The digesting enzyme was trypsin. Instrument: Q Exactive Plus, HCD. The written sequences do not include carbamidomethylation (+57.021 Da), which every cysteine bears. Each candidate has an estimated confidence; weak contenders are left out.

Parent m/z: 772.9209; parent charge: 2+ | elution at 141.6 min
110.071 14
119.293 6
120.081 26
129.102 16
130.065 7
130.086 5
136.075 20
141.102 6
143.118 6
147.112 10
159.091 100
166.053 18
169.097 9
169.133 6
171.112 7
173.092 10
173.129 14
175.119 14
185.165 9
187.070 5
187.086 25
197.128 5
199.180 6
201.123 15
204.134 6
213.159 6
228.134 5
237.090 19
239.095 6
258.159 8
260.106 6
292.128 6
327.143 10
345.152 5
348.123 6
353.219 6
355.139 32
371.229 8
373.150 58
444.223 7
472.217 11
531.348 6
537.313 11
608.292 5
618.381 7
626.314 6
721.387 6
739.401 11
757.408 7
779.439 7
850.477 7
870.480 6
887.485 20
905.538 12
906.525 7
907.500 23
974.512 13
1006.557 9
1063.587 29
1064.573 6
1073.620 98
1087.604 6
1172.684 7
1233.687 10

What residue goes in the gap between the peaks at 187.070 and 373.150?
Between the peaks lies a gap of 186.080, matching tryptophan (W), for which the residue mass is 186.079.

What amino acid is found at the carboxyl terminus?
Lysine (K).

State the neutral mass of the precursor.
With 1.00728 as the proton mass, (m/z − 1.00728) × 2 = 1543.827 Da.

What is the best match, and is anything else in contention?
EGWVPASSLSTLLGK (prob. 99%)

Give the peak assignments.
159.091 imm(W)
1073.620 y11
373.150 b3
355.139 b3-H2O
129.102 y1-H2O
201.123 internal SL
173.129 internal SL-CO
537.313 y11^2
472.217 b4
147.112 y1
169.097 internal PA
171.112 internal LG
444.223 a4
618.381 y6
1172.684 y12
141.102 internal PA-CO
143.118 internal LG-CO
169.133 internal VP-CO
204.134 y2
531.348 y5
130.086 y1-NH3
197.128 internal VP
345.152 a3
187.070 b2

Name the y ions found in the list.
y1, y2, y5, y6, y11 and y12.

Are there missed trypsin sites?
Zero.

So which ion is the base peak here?
Peak at m/z 159.091, assigned imm(W): the immonium ion of tryptophan.

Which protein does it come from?
Guanine nucleotide exchange factor DBS (Mcf2l, Q64096), residues 1103 to 1117.